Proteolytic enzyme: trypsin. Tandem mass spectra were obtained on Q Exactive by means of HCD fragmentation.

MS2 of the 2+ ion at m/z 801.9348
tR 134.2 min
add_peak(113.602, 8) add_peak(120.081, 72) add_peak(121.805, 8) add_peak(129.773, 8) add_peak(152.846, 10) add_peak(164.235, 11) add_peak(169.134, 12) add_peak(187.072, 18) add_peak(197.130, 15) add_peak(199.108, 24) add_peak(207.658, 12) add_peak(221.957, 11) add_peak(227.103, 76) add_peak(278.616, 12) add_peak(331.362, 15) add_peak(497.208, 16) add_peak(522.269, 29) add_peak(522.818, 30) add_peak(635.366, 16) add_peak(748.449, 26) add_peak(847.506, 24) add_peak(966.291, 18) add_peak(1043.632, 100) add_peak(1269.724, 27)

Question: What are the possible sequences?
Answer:
  EGFPEPVVILPFMK: 99%

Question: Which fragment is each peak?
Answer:
immonium F 120.08
PV-28 internal 169.13
b2 187.07
PV internal 197.13
PE-28 internal 199.11
PE internal 227.10
y4 522.27
y5 635.37
y6 748.45
y7 847.51
y9 1043.63
y11 1269.72

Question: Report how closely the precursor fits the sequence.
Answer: The calculated m/z is 801.9336, so the error is +1.4 ppm.

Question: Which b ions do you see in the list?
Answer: b2.

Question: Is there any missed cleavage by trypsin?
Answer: None were missed.